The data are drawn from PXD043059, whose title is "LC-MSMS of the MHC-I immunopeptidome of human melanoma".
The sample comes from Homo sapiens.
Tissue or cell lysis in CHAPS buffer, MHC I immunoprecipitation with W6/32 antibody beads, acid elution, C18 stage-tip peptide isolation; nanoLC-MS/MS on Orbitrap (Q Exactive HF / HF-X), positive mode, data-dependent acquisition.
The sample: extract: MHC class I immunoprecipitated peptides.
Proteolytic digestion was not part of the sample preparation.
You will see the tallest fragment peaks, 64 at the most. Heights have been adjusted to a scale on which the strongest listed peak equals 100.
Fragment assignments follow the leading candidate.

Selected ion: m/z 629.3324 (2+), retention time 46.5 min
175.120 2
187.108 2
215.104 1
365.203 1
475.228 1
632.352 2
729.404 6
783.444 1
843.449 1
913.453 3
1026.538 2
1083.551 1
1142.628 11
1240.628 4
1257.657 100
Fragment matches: y1 +R at 175.120 | y4 +NGE at 475.228 | y10 at 1142.628 | b2 +DV at 215.104 | b7 at 783.444 | b10 +NGE at 1083.551 | y8-NH3 at 913.453 | y9-NH3 at 1026.538 | a2 at 187.108 | parent at 1257.657
Putative peptide: DVIGRIENGER, 0.90
Modified residues: none
Elemental formula: C51H88N18O19
Bonds covered: 4 of 10
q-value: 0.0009
Protein: Focal adhesion kinase 1 (PTK2, Q05397)
Protein's organism: Homo sapiens
Precursor neutral mass: 1256.650 Da
Residues the ladder does not order: I3-E7, N8-E10